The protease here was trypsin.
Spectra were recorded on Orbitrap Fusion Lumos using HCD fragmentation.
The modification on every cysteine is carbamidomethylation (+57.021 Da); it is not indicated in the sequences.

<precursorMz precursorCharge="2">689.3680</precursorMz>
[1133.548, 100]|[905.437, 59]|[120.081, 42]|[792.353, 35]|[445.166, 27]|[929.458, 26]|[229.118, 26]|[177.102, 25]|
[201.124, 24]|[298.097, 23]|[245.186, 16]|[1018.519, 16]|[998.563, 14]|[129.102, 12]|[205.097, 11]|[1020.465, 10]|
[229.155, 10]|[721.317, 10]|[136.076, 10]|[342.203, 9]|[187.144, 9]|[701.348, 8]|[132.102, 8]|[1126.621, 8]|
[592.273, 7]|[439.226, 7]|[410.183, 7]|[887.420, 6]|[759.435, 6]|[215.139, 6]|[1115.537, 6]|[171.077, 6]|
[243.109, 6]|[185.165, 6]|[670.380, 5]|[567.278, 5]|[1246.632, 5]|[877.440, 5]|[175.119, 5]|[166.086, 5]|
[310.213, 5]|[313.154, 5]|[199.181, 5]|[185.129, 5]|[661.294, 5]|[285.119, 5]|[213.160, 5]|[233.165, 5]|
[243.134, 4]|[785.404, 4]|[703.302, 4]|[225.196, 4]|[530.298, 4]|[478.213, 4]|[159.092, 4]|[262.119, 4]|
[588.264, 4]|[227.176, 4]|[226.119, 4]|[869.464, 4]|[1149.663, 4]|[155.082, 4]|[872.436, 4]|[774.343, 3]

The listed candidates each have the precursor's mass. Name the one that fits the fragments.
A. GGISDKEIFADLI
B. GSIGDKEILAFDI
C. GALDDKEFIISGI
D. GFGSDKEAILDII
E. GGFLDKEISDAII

Candidate D.

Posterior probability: 0.99
Fragment ions: imm. F (120.08); y1 (132.10); a2 (177.10); int. AI (185.13); int. LD-CO (201.12); b2 (205.10); y2-H2O (227.18); int. LD (229.12); y2 (245.19); b3 (262.12); y3-H2O (342.20); b11++ (567.28); b6 (592.27); b7-H2O (703.30); b7 (721.32); b8-H2O (774.34); b8 (792.35); a9 (877.44); b9-H2O (887.42); b9 (905.44); b10 (1018.52); b11-H2O (1115.54); b11 (1133.55); b12 (1246.63)